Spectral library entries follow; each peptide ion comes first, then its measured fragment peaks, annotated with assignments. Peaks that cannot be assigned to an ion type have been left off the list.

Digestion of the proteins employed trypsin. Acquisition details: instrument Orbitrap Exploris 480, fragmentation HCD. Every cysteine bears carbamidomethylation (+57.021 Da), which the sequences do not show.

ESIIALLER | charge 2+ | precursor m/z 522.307
157.134	3	int. IA-28
158.093	2	y1-17
173.129	3	int. SI-28
175.119	15	y1
185.128	6	int. IA
189.087	7	a2
199.071	16	b2-18
199.181	10	int. II-28
201.125	2	int. SI
217.082	15	b2
227.176	4	int. II
243.135	3	int. LE
287.135	3	y2-17
298.212	4	int. IIA
304.162	6	y2
312.155	20	b3-18
330.165	6	b3
400.221	5	y3-17
417.245	18	y3
425.242	8	b4-18
427.258	2	int. ALLE
496.278	3	b5-18
513.303	2	precursor-18(2+)
530.329	34	y4
601.367	100	y5
714.451	66	y6
827.535	14	y7
914.568	5	y8
P(correct): 0.99

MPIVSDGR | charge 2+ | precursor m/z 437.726
158.092	6	y1-17
175.119	22	y1
183.149	72	int. PI-28
201.105	16	a2
211.144	38	int. PI
229.100	12	b2
232.140	81	y2
310.214	8	int. PIV
324.174	3	b3-18
329.155	5	y3-18
330.143	4	y3-17
342.184	28	b3
347.168	19	y3
372.206	36	y7(2+)
417.171	5	y4-17
434.199	50	y4
515.261	3	y5-18
533.268	100	y5
646.351	60	y6
743.405	52	y7
P(correct): 0.99